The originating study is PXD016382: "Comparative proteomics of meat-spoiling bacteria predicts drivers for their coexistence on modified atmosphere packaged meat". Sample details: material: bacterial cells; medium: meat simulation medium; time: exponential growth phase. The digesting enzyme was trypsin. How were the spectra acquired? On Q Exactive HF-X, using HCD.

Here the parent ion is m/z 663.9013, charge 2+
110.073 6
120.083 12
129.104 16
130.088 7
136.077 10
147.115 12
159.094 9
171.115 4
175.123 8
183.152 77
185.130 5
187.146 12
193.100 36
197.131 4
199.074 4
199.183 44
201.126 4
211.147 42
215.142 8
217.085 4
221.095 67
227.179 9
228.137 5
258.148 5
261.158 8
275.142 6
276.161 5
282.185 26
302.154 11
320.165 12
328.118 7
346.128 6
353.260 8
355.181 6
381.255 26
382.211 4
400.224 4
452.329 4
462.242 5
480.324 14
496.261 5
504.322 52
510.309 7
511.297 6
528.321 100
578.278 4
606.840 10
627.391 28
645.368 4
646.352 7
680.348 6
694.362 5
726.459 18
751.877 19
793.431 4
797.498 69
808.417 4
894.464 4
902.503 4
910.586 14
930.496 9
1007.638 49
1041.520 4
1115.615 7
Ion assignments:
147.115 y1
261.158 y2
528.321 y5
627.391 y6
726.459 y7
797.498 y8
910.586 y9
1007.638 y10
504.322 y10^2+
221.095 b2
320.165 b3
129.104 y1-H2O
130.088 y1-NH3
511.297 y5-NH3
302.154 b3-H2O
193.100 a2
171.115 internal-AV
183.152 internal-PI-CO
185.130 internal-IA
197.131 internal-VP
211.147 internal-PI
228.137 internal-LN
282.185 internal-PIA
381.255 internal-VPIA
382.211 internal-PGLN
480.324 internal-PIAVV
136.077 Y immonium
Sequences that fit:
#1 GYVPIAVVPGLNK: 99%
Modifications: none
Calculated monoisotopic mass: 1325.7707 Da
Precursor error: +13.0 ppm
Matched intensity: 72%
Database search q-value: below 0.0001
Source protein: GntR family transcriptional regulator (KII88_08425, A0AB35G174)
Residues: 145-157
Residues the ladder does not order: G1-Y2, P9-L11